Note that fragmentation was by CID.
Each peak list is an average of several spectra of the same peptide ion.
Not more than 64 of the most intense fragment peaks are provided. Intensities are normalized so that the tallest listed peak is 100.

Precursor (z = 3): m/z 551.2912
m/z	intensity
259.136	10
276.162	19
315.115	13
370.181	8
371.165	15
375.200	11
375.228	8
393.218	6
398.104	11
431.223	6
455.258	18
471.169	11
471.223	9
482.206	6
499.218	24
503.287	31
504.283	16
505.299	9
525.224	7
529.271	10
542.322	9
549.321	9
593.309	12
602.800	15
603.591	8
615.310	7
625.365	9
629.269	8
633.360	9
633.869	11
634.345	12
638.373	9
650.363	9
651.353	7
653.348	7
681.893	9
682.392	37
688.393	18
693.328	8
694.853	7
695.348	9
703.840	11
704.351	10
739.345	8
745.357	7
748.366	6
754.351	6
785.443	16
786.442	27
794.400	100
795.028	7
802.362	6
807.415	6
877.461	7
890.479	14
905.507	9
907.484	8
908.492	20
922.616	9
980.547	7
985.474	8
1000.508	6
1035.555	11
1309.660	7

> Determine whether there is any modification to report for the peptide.
No, nothing to report.

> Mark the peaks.
259.136 is y2-NH3, 276.162 is y2, 371.165 is internal PSW, 375.200 is internal FGGI, 431.223 is b4, 499.218 is internal PSWQ, 503.287 is y5, 504.283 is y5 13C, 602.800 is y11-NH3++, 650.363 is y6, 694.853 is y13-NH3++, 695.348 is y13-NH3++ 13C, 745.357 is b6, 794.400 is y8, 890.479 is y9-NH3, 907.484 is y9, 985.474 is b9-NH3, 1035.555 is y10

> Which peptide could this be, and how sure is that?
FVPSWQIGSFGGITR
Conf.: firm, 99%
Other candidates: none found

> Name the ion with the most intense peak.
m/z 794.400 corresponds to y8, i.e. the last 8 residues (GSFGGITR), charge 1+.